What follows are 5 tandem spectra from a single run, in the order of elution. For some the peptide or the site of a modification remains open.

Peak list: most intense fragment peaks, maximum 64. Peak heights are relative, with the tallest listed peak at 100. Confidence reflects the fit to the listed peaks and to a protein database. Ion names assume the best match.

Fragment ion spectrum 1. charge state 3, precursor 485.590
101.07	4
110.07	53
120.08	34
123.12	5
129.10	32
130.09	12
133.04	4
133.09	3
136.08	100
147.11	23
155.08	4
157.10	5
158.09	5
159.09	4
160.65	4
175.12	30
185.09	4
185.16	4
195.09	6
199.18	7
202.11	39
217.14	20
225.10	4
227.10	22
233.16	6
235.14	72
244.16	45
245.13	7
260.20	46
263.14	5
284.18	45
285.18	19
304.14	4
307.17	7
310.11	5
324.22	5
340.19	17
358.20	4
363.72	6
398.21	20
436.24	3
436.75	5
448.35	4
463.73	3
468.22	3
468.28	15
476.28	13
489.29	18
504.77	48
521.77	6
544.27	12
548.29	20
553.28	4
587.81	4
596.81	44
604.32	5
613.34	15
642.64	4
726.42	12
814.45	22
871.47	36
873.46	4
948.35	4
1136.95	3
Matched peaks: imm(Y) 136.08, a2 235.14, imm(H) 110.07, y8++ 504.77, y10++ 596.81, y7 871.47, y1 175.12, y6 814.45, y10+++ 398.21, y9++ 548.29, y3 489.29, b2-H2O 245.13, internal HG 195.09, y4 604.32, b2 263.14, y1-NH3 158.09, internal PS-CO 157.10, y10-H2O++ 587.81, internal PS 185.09, internal SH 225.10, internal GP 155.08, imm(W) 159.09, y7++ 436.24
Peptide candidates:
1. YVPSHGPLDKWR - 99%

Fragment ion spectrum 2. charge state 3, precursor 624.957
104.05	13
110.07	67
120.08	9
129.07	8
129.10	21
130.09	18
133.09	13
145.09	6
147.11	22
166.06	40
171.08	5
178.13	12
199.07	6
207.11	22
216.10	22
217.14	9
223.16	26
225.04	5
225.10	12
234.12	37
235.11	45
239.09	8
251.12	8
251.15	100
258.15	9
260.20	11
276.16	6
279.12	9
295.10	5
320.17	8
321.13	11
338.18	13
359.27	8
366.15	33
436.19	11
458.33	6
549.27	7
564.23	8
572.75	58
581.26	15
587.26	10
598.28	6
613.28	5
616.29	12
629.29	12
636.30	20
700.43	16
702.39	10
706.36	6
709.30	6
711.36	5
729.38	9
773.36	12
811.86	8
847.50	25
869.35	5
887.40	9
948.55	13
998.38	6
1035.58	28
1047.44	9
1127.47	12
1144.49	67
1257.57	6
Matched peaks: b2 251.15, imm(H) 110.07, y9 1144.49, y9++ 572.75, internal SF 235.11, b4-H2O++ 234.12, internal SFM 366.15, a2 223.16, y1 147.11, internal SF-CO 207.11, y1-H2O 129.10, y5 636.30, y1-NH3 130.09, imm(M) 104.05, b3 338.18, y6 773.36, b5 616.29, internal HS 225.10, y10++ 629.29, y3 436.19, y14+++ 587.26, internal FM 279.12, y7 887.40, y8 1047.44, b6 729.38, imm(F) 120.08, y2-H2O 258.15, b3-H2O 320.17, y13++ 811.86, internal FM-CO 251.12, y9-NH3++ 564.23, y4 549.27, y2 276.16, y10 1257.57, b5-H2O 598.28, internal PC(+57.02)NHSL 709.30, b6-H2O 711.36
Peptide candidates:
1. LHSFMLPC(+57.02)NHSLC(+57.02)EK - 99%

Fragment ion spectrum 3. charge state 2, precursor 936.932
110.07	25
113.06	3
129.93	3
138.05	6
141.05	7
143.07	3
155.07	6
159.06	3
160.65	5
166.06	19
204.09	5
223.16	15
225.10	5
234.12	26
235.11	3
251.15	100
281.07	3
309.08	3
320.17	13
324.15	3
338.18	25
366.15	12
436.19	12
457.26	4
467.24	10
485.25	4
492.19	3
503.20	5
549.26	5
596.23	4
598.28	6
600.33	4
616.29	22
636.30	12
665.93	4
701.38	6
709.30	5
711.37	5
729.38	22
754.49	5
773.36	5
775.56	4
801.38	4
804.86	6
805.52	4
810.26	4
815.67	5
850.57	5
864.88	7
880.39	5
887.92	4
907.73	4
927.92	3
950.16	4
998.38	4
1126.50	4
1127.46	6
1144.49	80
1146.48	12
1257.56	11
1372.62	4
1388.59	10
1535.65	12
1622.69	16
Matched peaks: b2 251.15, y9 1144.49, imm(H) 110.07, b3 338.18, b6 729.38, b5 616.29, y13 1622.69, a2 223.16, b3-H2O 320.17, y5 636.30, internal SFM 366.15, y3 436.19, y10 1257.56, y11 1388.59, b4-H2O 467.24, y9-NH3 1127.46, a6 701.38, b5-H2O 598.28, internal HS 225.10, b6-H2O 711.37, internal HSFM 503.20, y14++ 880.39, y6 773.36, y4 549.26, a4 457.26, b4 485.25, p-H2O++ 927.92, internal SF 235.11
Peptide candidates:
1. LHSFMLPC(+57.02)NHSLC(+57.02)EK - 99%

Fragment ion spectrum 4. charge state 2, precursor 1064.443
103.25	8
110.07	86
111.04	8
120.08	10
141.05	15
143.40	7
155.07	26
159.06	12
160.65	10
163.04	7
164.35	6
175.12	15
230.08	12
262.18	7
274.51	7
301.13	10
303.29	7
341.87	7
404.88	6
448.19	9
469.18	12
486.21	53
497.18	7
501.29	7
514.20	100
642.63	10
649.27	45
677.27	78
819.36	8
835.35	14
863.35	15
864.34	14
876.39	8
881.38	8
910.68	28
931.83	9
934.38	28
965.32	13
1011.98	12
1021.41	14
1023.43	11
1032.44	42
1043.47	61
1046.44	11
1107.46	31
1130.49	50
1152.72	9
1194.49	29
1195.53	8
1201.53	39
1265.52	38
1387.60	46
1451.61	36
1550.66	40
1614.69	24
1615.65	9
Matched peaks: b4 514.20, imm(H) 110.07, b5 677.27, y9-CH4SO 1043.47, a4 486.21, y10-CH4SO 1130.49, y12-CH4SO 1387.60, a5 649.27, p-CH4SO++ 1032.44, y11-CH4SO 1201.53, y11 1265.52, y12 1451.61, y9 1107.46, y10 1194.49, b7 934.38, y13 1614.69, y1 175.12, b6 863.35, y7-NH3 864.34, a6 835.35, b8 1021.41, b2 230.08, imm(F) 120.08, internal HY 301.13, y14++ 876.39, y7 881.38, b4-NH3 497.18
Peptide candidates:
1. DNFHYWASPEGSM(+15.99)HFMR - 55%
2. DNFHYWASPEGSMHFM(+15.99)R - 45%

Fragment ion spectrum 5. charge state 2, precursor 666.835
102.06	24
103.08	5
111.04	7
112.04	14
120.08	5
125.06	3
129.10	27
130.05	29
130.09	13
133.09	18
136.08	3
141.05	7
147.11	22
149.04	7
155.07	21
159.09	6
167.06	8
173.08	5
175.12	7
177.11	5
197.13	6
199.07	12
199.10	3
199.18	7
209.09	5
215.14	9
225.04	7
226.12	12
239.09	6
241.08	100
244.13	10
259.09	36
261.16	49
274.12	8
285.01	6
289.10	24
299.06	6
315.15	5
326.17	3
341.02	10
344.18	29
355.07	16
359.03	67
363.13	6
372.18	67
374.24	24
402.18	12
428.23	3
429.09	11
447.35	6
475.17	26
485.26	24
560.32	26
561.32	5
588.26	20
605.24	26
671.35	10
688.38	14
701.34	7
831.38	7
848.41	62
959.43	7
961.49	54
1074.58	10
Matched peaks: b2-H2O 241.08, b3 372.18, y6 848.41, y7 961.49, y2 261.16, b2 259.09, b1 130.05, a3 344.18, y1-H2O 129.10, y4 560.32, internal C(+57.02)QW 475.17, b4 485.26, a1 102.06, internal C(+57.02)Q 289.10, y3 374.24, y1 147.11, internal LC(+57.02)QW 588.26, y5 688.38, y1-NH3 130.09, internal LC(+57.02)Q 402.18, y2-NH3 244.13, y8 1074.58, y5-NH3 671.35, internal LC(+57.02) 274.12, b7 959.43, y6-NH3 831.38, imm(W) 159.09, internal QW 315.15, internal QWL 428.23
Peptide candidates:
1. (+42.01)-SEILC(+57.02)QWLNK - 99%

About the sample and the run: The material is from Homo sapiens. Sample details: material: ejaculated spermatozoa. Proteins were subjected to digestion with trypsin. Fragmentation: HCD.